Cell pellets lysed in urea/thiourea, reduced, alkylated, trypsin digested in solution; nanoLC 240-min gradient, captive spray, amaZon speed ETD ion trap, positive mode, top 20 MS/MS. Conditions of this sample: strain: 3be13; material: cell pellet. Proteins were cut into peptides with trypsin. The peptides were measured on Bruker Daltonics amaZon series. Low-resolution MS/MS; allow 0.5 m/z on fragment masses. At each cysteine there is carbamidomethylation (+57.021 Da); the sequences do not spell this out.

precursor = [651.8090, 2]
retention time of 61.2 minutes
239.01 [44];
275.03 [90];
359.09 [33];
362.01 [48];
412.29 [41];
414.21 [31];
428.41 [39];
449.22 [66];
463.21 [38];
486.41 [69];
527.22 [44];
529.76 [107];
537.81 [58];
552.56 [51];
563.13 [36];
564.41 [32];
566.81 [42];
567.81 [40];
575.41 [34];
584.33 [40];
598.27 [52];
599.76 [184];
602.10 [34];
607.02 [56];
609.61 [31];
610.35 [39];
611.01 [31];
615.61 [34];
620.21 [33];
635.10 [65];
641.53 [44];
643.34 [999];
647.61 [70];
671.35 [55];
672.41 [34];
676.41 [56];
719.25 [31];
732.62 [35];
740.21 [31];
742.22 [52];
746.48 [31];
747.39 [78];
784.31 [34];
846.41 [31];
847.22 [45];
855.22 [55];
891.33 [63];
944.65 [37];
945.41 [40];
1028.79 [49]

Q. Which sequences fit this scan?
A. NMLCLSGDHQK
ID confidence: 99%
Other possibilities: none

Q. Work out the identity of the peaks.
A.
- y2, 275.03
- b8, 891.33
- y6, 671.35
- y4, 527.22
- y3, 412.29
- y5, 584.33
- y7, 784.31
- b3, 359.09
- b6, 719.25

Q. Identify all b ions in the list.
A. b3, b6 and b8.

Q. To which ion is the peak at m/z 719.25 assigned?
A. The signal at m/z 719.25 corresponds to b6, namely the first 6 residues (NMLCLS), charge 1+.